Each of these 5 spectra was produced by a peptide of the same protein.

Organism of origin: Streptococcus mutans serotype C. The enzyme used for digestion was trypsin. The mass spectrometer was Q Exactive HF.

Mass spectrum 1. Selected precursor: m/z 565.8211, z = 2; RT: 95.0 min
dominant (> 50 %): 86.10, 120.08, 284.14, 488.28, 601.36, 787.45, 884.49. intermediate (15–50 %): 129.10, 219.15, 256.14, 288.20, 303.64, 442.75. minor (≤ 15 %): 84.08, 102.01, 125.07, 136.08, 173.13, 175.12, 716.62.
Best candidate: VFPWIAEIR
ID confidence: 99%
Peak identities: {"175.12": "y1", "288.20": "y2", "488.28": "y4", "601.36": "y5", "787.45": "y6", "884.49": "y7", "442.75": "y7++", "219.15": "a2", "256.14": "internal PW-CO", "284.14": "internal PW", "86.10": "Imm-L/I", "120.08": "Imm-F"}

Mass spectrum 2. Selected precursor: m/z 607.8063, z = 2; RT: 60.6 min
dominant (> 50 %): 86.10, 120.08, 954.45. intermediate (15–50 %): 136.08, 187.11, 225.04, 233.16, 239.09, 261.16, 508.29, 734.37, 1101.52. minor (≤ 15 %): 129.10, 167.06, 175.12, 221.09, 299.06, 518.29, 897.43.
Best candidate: IFGYTDETIR
ID confidence: 99%
Peak identities: {"175.12": "y1", "518.29": "y4", "734.37": "y6", "897.43": "y7", "954.45": "y8", "1101.52": "y9", "261.16": "b2", "233.16": "a2", "86.10": "Imm-L/I", "120.08": "Imm-F", "136.08": "Imm-Y"}

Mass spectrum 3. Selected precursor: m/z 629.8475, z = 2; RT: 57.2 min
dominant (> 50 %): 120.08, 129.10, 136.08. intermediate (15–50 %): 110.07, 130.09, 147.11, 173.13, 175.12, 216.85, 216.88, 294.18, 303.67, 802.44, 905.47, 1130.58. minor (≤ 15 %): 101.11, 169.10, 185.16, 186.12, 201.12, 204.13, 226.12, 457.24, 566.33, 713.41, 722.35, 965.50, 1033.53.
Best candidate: KPQSLFTYFK
ID confidence: 99%
Peak identities: {"147.11": "y1", "294.18": "y2", "457.24": "y3", "905.47": "y7", "1033.53": "y8", "1130.58": "y9", "802.44": "b7", "965.50": "b8", "129.10": "y1-H2O", "130.09": "y1-NH3", "101.11": "a1", "173.13": "internal SL-CO", "201.12": "internal SL", "226.12": "internal PQ", "120.08": "Imm-F", "136.08": "Imm-Y"}

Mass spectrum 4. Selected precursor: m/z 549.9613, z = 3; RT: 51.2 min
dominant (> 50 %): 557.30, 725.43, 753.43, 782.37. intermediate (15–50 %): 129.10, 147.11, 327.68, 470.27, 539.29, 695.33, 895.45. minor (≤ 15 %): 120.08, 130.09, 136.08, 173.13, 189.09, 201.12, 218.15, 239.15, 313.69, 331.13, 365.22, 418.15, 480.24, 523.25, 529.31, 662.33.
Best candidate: VRVDSPVLSSQDFAK
ID confidence: 99%
Peak identities: {"147.11": "y1", "218.15": "y2", "365.22": "y3", "480.24": "y4", "695.33": "y6", "782.37": "y7", "895.45": "y8", "470.27": "b4", "557.30": "b5", "327.68": "b6++", "753.43": "b7", "129.10": "y1-H2O", "130.09": "y1-NH3", "201.12": "y2-NH3", "239.15": "b2-NH3", "539.29": "b5-H2O", "529.31": "a5", "725.43": "a7", "331.13": "internal SQD", "418.15": "internal SSQD", "120.08": "Imm-F"}

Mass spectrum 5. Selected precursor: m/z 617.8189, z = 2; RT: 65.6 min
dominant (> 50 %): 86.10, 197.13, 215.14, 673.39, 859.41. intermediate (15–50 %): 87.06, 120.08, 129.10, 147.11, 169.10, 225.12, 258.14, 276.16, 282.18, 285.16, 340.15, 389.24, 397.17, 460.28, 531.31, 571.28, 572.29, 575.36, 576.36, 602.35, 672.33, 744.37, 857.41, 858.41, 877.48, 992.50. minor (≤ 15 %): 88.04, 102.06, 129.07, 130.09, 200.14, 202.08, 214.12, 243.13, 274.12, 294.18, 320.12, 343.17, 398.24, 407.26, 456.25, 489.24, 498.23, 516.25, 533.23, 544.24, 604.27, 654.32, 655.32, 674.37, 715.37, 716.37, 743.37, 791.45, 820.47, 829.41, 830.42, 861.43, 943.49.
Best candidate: ELDGFAAAAIEK
ID confidence: 99%
Peak identities: {"147.11": "y1", "276.16": "y2", "389.24": "y3", "460.28": "y4", "531.31": "y5", "602.35": "y6", "673.39": "y7", "820.47": "y8", "877.48": "y9", "992.50": "y10", "243.13": "b2", "129.10": "y1-H2O", "130.09": "y1-NH3", "258.14": "y2-H2O", "225.12": "b2-H2O", "340.15": "b3-H2O", "397.17": "b4-H2O", "544.24": "b5-H2O", "102.06": "a1", "215.14": "a2", "214.12": "internal AAA", "285.16": "internal AAAA", "320.12": "internal DGF", "86.10": "Imm-L/I", "88.04": "Imm-D", "120.08": "Imm-F"}
Likely interfering peptide: RGELDTANISNTPALFK [z=3] - y2 294.18, y3 407.26, b5 571.28, y5 575.36, b6 672.33, b7 743.37, b8 857.41

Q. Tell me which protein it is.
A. Glutamate synthase large subunit (gltB, A0AAX1K0V6).